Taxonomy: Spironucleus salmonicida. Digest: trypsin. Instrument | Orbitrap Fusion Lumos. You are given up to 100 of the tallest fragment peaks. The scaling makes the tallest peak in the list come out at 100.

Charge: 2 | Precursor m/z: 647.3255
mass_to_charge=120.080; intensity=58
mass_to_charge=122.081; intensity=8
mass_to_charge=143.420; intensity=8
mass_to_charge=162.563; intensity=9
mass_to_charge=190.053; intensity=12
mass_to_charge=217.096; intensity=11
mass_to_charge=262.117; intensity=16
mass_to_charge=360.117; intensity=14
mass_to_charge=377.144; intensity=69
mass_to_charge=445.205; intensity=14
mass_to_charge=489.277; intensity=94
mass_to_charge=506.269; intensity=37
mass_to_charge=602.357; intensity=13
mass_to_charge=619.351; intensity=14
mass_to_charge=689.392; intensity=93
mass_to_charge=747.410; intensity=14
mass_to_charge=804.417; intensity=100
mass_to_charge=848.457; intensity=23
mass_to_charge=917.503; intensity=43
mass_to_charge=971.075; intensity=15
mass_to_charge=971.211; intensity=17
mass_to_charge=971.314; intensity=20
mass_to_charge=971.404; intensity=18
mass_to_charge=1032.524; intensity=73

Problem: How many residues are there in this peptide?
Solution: The peptide has 12 residues.

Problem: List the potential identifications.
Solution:
1. FNDLDSIGLSGR: 99%

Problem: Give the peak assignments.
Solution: imm(F) 120.080, b2 262.117, b3-NH3 360.117, b3 377.144, y5 489.277, y6 602.357, y7 689.392, y8 804.417, y9 917.503, y10 1032.524
Further peaks fit a co-eluting peptide: VSSGITQIPFSR (2+, m/z 646.35): y4 506.269, y5 619.351, y6 747.410, y7 848.457